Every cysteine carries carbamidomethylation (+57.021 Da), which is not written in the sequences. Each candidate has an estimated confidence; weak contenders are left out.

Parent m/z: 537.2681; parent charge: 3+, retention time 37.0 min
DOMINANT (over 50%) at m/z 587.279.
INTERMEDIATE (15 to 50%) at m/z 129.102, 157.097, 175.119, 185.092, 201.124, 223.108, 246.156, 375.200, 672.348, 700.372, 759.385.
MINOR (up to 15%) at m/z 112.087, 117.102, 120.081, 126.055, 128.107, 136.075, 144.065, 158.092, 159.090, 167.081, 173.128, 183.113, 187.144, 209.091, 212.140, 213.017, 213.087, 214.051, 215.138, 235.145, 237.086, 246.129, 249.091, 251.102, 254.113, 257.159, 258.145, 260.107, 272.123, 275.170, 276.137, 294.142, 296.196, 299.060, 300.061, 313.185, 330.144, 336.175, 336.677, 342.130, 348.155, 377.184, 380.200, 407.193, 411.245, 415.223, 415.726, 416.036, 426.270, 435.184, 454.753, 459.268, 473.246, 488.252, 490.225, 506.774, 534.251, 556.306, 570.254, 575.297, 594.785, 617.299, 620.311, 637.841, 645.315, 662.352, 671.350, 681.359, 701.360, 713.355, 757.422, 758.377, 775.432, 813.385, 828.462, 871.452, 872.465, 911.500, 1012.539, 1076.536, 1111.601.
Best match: SPSYVTM(ox)KLPDEAR
Confidence: 99%
Close rivals: n/a
Modifications: oxidation on M7 | Molecular formula: C69H112N18O24S | Share of listed intensity explained: 60% | Bond coverage: 12 of 13 | Protein: Reelin (DPMN_131701, A0A9D4FR46) | Location: 1441-1454 | Taxon: Dreissena polymorpha | Observed mass: 1608.782 Da
Fragment ions: 175.119 y1 | 246.156 y2 | 375.200 y3 | 490.225 y4 | 587.279 y5 | 294.142 y5^2 | 700.372 y6 | 828.462 y7 | 488.252 y8^2 | 1076.536 y9 | 713.355 y12^2 | 185.092 b2 | 272.123 b3 | 435.184 b4 | 534.251 b5 | 158.092 y1-NH3 | 570.254 y5-NH3 | 1012.539 y9-CH4SO | 681.359 y12-CH4SO^2 | 167.081 b2-H2O | 254.113 b3-H2O | 617.299 b6-H2O | 157.097 a2 | 407.193 a4 | 173.128 VT-CO internal | 183.113 VT-H2O internal | 201.124 VT internal | 213.087 PD internal | 223.108 SY-CO internal | 249.091 TM(ox) internal | 251.102 SY internal | 276.137 M(ox)K internal | 330.144 PSY-H2O internal | 342.130 PDE internal | 348.155 PSY internal | 377.184 TM(ox)K internal | 112.087 immonium R-NH3 | 136.075 immonium Y

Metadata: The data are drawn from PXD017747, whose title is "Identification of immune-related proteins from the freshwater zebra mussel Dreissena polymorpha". Biological source: Dreissena polymorpha. Digestion: trypsin. Measured on Q Exactive HF.